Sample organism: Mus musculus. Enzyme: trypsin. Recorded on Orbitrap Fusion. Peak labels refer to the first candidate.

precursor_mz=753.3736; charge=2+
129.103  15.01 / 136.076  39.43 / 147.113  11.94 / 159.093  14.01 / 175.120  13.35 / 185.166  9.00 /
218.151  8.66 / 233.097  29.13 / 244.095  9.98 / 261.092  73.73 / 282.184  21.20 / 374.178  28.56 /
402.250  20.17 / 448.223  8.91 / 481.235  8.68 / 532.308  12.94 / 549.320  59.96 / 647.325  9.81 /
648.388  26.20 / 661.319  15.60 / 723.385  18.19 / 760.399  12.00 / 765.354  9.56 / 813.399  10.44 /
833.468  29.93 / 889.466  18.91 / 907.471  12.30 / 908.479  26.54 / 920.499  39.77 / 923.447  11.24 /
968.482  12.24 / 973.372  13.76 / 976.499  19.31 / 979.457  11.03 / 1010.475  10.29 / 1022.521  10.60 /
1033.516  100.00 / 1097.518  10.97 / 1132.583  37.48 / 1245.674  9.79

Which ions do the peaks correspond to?
147.113 -> y1, 218.151 -> y2, 532.308 -> y6, 889.466 -> y9, 976.499 -> y10, 1033.516 -> y11, 1132.583 -> y12, 1245.674 -> y13, 261.092 -> b2, 374.178 -> b3, 129.103 -> y1-H2O, 233.097 -> a2, 159.093 -> imm W

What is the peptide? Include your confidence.
VC[Carboxymethyl]IVGSGNWGSAVAK, high, 99%

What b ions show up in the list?
b2 and b3.

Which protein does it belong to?
Glycerol-3-phosphate dehydrogenase 1-like protein (Gpd1l, Q3ULJ0), residues 8 to 22.

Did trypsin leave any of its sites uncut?
Count: 0.